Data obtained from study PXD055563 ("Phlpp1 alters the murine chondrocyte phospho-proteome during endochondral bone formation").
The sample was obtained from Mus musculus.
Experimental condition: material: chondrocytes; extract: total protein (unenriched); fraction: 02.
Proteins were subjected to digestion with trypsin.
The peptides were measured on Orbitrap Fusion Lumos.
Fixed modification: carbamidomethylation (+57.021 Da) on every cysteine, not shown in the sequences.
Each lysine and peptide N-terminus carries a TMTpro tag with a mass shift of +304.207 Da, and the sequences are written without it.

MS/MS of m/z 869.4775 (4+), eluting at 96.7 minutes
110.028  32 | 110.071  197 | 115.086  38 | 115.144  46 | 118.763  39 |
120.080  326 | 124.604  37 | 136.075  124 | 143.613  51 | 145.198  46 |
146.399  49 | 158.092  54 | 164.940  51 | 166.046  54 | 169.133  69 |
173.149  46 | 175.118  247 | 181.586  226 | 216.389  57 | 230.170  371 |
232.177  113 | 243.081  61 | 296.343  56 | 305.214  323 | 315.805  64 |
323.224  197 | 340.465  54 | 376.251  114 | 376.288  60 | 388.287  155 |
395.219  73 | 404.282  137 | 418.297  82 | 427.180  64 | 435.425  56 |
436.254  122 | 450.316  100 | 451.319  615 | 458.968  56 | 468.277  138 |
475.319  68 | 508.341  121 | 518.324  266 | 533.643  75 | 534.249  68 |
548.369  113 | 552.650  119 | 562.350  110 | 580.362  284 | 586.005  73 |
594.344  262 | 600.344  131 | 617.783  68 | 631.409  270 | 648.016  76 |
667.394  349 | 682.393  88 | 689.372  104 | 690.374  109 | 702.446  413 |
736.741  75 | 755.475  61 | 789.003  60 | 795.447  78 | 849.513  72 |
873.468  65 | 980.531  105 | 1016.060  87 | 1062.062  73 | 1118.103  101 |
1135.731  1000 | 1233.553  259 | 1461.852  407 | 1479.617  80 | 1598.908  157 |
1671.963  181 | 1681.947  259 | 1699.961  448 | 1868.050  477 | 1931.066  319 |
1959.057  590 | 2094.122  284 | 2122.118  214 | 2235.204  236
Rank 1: AVLKDPNDHTVCYLLFANQSEK (0.99)
Formula: C137[13C]21H251N33[15N]6O45S | Theoretical neutral mass: 3473.8799 Da | Mass error: +0.3 ppm | Backbone bonds with an ion: 15 of 21 | Protein: NADH-cytochrome b5 reductase 3 (Cyb5r3, Q9DCN2) | Neutral mass: 3473.881 Da
Matched peaks: 451.319 = y1; 580.362 = y2; 667.394 = y3; 795.447 = y4; 980.531 = y6; 376.251 = b1; 475.319 = b2; 1135.731 = b5; 1461.852 = b8; 1598.908 = b9; 533.643 = b9^3; 1699.961 = b10; 600.344 = b11^3; 1959.057 = b12; 2122.118 = b13; 2235.204 = b14; 1118.103 = b14^2; 562.350 = y2-H2O; 1681.947 = b10-H2O; 1671.963 = a10; 1931.066 = a12; 2094.122 = a13; 110.071 = Imm-H; 120.080 = Imm-F; 136.075 = Imm-Y; 305.214 = tag ion